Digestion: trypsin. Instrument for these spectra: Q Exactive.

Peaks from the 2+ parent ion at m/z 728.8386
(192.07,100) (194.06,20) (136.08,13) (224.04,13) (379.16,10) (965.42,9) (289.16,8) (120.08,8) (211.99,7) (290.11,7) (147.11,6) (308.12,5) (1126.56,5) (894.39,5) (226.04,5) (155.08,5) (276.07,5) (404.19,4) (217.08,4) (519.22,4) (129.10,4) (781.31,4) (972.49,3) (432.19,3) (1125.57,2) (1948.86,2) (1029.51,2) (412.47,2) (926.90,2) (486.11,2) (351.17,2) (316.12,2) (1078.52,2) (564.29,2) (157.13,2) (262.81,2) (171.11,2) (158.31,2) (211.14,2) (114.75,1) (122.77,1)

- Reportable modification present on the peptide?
  Yes, it bears deamidation on N10.

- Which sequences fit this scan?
  1) GSYAIALFDN[+0.9840]DNR (prob. 0.99)

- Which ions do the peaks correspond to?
  immonium F: 120.08
immonium Y: 136.08
y_2: 289.16
b_3-H2O: 290.11
b_3: 308.12
a_4: 351.17
b_4: 379.16
y_3: 404.19
y_4: 519.22
y_6: 781.31
y_7: 894.39
y_8: 965.42
y_9: 1078.52